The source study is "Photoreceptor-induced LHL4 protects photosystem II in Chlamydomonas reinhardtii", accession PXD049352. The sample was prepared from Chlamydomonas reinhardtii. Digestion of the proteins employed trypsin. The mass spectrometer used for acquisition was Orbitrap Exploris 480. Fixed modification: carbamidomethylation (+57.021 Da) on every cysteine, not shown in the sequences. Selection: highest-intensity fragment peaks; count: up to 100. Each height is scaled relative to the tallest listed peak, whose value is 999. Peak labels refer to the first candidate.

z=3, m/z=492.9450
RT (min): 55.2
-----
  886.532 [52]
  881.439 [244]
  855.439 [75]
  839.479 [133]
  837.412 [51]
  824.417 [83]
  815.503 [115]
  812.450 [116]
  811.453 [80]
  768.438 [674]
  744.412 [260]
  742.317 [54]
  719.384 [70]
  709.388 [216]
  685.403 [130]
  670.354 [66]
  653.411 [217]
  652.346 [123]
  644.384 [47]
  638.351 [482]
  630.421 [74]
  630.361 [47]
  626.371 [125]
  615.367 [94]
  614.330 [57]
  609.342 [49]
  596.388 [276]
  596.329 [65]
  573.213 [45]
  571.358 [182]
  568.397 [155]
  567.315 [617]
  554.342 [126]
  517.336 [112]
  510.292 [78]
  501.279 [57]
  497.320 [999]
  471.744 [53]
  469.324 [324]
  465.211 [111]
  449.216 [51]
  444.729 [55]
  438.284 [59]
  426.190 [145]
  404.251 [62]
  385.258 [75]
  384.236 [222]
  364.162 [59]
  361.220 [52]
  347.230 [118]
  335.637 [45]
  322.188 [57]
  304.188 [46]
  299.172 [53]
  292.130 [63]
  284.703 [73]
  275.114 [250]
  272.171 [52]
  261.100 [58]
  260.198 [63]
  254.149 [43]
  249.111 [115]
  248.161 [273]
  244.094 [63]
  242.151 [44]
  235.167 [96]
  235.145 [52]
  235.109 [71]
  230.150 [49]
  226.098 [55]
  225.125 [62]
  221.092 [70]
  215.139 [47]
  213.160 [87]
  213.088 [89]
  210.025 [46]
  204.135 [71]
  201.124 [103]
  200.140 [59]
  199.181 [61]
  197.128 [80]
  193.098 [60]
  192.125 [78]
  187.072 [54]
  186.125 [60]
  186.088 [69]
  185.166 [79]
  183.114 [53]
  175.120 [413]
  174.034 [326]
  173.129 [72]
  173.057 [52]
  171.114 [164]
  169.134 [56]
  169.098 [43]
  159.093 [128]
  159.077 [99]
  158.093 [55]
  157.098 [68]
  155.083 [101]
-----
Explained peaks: 248.161 = y2; 347.230 = y3; 510.292 = y4; 567.315 = y5; 638.351 = y6; 709.388 = y7; 824.417 = y8; 881.439 = y9; 384.236 = b4; 497.320 = b5; 596.388 = b6; 653.411 = b7; 768.438 = b8; 839.479 = b9; 230.150 = y2-H2O; 469.324 = a5; 568.397 = a6; 244.094 = internal-GDA; 292.130 = internal-AGY
Candidate: GRVALVGDAAGYVTK
Confidence: confident, 99%
Share of listed intensity explained: 43%
Bond coverage: 10 of 14
From protein: Geranylgeranyl diphosphate reductase, chloroplastic (CHLRE_01g050950v5, A8HNE8)
Protein's organism: Chlamydomonas reinhardtii
Precursor neutral mass: 1475.813 Da